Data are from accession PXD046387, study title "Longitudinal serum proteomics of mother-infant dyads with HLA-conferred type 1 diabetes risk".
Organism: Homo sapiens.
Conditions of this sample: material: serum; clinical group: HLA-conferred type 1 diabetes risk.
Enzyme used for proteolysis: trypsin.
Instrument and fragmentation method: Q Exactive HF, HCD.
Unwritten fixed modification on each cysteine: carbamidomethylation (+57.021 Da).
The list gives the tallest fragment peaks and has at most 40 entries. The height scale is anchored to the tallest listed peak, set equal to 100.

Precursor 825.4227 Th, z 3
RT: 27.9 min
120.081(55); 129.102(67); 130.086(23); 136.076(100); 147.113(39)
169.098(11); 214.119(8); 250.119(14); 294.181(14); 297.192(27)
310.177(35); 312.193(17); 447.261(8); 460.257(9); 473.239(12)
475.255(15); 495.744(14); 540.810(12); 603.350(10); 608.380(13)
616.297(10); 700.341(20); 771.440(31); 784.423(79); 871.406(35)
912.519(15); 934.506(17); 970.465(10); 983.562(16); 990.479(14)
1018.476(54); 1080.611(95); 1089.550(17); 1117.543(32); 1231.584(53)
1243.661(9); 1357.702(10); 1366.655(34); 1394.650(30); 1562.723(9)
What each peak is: 147.113 [y(1) +K] | 310.177 [y(2) +Y] | 473.239 [y(3) +Y] | 784.423 [y(6) +PTL] | 912.519 [y(7) +K] | 983.562 [y(8) +A] | 1080.611 [y(9) +P] | 540.810 [y(9) 2+] | 1243.661 [y(10) +Y] | 700.341 [b(6)] | 871.406 [b(8) +NG] | 1018.476 [b(9) +F] | 1117.543 [b(10) +V] | 1231.584 [b(11) +N] | 616.297 [b(11) 2+] | 1394.650 [b(12) +Y] | 129.102 [y(1)-H2O] | 130.086 [y(1)-NH3] | 990.479 [a(9)] | 1089.550 [a(10)] | 1366.655 [a(12)] | 169.098 [internal-PA] | 214.119 [internal-VN] | 294.181 [internal-PTL-H2O] | 297.192 [internal-PAK] | 312.193 [internal-PTL] | 460.257 [internal-YPAK] | 475.255 [internal-PTLY] | 608.380 [internal-PAKPTL] | 120.081 [imm F] | 136.076 [imm Y]
Ranked matches:
1. FPSRPDNGFVNYPAKPTLYYK [very high]
Precursor error: +1.3 ppm
Share of listed intensity explained: 89%
Bond coverage: 12 of 20
Taxon: Homo sapiens
Cleavage: one end was not made by the enzyme